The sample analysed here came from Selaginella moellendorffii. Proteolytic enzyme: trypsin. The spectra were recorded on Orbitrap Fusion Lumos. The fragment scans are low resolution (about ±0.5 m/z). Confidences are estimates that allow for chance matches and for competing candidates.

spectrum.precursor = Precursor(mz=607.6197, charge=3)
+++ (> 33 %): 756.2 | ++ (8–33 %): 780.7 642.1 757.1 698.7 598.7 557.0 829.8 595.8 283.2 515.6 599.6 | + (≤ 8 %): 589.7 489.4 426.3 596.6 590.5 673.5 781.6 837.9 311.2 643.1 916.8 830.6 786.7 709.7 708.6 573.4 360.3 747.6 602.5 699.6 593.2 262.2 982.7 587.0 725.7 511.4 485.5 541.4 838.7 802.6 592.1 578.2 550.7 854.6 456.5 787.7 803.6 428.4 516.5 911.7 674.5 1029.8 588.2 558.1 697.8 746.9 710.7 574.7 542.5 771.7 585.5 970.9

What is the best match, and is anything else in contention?
YFDLGLPHRDETDDK
Confidence: confident, 99%

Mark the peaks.
y2	262.2
y9^2+	557.0
y11^2+	642.1
y12^2+	698.7
y13^2+	756.2
y14^2+	829.8
b2	311.2
b3	426.3
b13^2+	780.7
b10-H2O^2+	598.7
a2	283.2

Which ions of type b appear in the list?
b2, b3 and b13.

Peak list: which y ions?
y2, y9, y11, y12, y13 and y14.

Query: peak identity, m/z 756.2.
At m/z 756.2 the ion is y13^2+, which denotes the last 13 residues (DLGLPHRDETDDK), charge 2+.